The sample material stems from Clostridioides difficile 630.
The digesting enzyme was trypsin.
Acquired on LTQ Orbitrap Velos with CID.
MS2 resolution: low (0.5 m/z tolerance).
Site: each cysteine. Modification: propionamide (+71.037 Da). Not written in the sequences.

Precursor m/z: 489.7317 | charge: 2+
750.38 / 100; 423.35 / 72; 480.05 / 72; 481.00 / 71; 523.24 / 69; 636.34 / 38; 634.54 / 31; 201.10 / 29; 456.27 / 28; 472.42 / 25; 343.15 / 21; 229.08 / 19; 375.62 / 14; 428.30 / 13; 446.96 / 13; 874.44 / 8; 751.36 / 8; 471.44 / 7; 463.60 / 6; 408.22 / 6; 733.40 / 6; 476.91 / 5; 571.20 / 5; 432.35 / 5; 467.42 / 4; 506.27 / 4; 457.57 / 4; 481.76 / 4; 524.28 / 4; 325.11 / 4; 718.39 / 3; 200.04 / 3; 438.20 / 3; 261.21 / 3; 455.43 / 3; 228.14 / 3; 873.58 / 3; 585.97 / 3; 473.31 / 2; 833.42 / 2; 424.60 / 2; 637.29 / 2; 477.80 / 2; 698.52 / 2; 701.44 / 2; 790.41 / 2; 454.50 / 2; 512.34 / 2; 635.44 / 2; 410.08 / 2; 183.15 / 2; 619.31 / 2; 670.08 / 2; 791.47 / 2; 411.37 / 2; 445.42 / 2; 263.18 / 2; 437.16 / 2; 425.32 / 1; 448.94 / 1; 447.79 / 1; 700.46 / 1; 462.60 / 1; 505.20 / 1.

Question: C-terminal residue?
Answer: Lysine, K.

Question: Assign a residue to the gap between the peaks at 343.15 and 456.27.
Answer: The distance between the peaks is 113.12, which fits the residue mass of leucine or isoleucine (L/I), 113.08.

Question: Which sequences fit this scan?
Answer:
1) DLNIDM(ox)NK (prob. 99%)

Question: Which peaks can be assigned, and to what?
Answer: 261.21 [y2 +NK], 408.22 [y3 +M(ox)], 523.24 [y4 +D], 636.34 [y5 +I], 750.38 [y6 +N], 375.62 [y6^2+], 432.35 [y7^2+ +L], 229.08 [b2 +DL], 343.15 [b3 +N], 456.27 [b4 +I], 571.20 [b5 +D], 718.39 [b6 +M(ox)], 506.27 [y4-NH3], 733.40 [y6-NH3], 423.35 [y7-H2O^2+], 325.11 [b3-H2O], 438.20 [b4-H2O], 201.10 [a2], 428.30 [a4], 524.28 [y4 isotope], 637.29 [y5 isotope], 751.36 [y6 isotope]

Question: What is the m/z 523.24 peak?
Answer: The peak at m/z 523.24 is the ion y4, which here means the last 4 residues (DMNK), charge 1+.